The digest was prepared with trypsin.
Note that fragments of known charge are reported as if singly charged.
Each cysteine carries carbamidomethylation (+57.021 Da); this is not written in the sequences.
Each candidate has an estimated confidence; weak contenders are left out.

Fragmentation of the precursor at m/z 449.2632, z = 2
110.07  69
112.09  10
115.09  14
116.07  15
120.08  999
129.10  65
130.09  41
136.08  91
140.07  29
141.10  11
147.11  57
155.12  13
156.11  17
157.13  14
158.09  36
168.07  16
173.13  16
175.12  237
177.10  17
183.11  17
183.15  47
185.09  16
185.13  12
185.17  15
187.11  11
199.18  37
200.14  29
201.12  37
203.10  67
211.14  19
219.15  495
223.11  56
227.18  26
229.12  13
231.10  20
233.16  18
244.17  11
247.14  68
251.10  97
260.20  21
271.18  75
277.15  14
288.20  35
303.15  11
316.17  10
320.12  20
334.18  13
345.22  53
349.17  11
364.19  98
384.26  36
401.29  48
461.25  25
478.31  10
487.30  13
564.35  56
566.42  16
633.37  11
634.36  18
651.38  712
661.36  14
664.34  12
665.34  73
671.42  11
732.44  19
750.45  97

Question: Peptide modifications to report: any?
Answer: No modifications to list.

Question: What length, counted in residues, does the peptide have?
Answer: The peptide is 7 residues long.

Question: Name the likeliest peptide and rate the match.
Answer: FVSYLIR
Assignment confidence: high

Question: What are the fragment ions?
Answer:
175.12  y1
288.20  y2
401.29  y3
564.35  y4
651.38  y5
750.45  y6
247.14  b2
334.18  b3
158.09  y1-NH3
271.18  y2-NH3
384.26  y3-NH3
633.37  y5-H2O
634.36  y5-NH3
732.44  y6-H2O
316.17  b3-H2O
219.15  a2
187.11  internal VS
199.18  internal LI-CO
223.11  internal SY-CO
227.18  internal LI
251.10  internal SY
277.15  internal YL
364.19  internal SYL
112.09  imm(R-NH3)
120.08  imm(F)
136.08  imm(Y)

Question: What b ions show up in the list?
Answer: b2 and b3.